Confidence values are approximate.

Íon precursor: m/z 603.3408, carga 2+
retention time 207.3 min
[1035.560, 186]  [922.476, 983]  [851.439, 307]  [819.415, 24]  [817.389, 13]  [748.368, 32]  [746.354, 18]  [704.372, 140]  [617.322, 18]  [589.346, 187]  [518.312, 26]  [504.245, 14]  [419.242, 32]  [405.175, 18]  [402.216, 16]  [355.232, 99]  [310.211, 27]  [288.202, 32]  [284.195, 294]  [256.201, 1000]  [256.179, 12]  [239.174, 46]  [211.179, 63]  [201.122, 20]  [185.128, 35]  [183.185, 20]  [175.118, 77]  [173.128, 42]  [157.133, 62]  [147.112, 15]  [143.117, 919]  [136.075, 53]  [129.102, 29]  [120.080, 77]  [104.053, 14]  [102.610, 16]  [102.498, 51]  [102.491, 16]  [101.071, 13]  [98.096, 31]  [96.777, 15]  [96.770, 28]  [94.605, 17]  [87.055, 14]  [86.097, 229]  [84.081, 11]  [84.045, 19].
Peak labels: 86.10 (immonium L/I); 104.05 (immonium M); 120.08 (immonium F); 143.12 (a1); 157.13 (int LA-CO); 175.12 (y1); 185.13 (int LA); 256.20 (a2); 284.20 (b2); 288.20 (y2); 355.23 (b3); 402.22 (y3-NH3); 405.18 (int AFDA); 419.24 (y3); 518.31 (y4); 589.35 (y5); 617.32 (b5); 704.37 (y6); 851.44 (y7); 922.48 (y8); 1035.56 (y9)
Candidate: (+57.02)-LLAFDAVMLR, 85%; or something else, 15%
Mods: carbamidomethylation on the N-terminus
Calculated monoisotopic mass: 1204.6638 Da
Backbone bonds with an ion: 9 of 9
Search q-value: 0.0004
Neutral mass: 1204.667 Da
Order taken from the database: none

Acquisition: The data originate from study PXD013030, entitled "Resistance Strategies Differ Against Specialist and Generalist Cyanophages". The protein sample was treated with trypsin for digestion. Fragmentation by HCD; spectra measured on Q Exactive.